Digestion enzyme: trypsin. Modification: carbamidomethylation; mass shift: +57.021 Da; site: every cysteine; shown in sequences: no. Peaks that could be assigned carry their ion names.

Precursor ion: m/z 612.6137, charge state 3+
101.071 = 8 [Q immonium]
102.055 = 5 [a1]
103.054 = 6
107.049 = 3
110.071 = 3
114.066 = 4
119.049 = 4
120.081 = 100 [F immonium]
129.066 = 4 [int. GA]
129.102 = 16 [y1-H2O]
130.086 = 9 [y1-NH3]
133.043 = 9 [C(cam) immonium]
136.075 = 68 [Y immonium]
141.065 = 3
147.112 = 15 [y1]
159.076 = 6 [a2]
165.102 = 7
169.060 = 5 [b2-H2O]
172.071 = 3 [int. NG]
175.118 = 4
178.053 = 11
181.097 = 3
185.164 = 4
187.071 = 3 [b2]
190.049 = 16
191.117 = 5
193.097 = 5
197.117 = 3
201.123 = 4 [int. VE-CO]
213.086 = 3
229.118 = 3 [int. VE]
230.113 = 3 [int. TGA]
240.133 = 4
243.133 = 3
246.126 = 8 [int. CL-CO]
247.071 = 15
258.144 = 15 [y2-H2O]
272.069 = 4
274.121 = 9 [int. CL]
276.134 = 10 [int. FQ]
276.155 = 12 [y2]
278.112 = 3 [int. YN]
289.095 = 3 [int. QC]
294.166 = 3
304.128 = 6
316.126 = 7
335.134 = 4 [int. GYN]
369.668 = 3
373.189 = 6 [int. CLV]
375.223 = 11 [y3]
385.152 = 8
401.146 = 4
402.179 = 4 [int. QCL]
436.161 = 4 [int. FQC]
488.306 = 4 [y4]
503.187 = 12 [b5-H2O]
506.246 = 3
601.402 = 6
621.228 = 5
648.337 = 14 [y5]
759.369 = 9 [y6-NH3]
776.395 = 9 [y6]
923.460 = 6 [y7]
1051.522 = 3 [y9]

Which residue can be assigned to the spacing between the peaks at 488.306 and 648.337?
The spacing of 160.031 matches cysteine (C) with carbamidomethylation, whose residue mass is 160.031.

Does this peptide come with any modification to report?
No.

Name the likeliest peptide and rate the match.
EGYNGYTGAFQCLVEK
Conf.: high

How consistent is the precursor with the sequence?
The m/z calculates to 612.6138, so the error is -0.2 ppm.

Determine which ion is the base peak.
Ion F immonium is the peak at m/z 120.081: the immonium ion of phenylalanine.

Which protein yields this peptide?
Serotransferrin (Tf, P12346), residues 531 to 546; it is shared, with other genes numbering 1.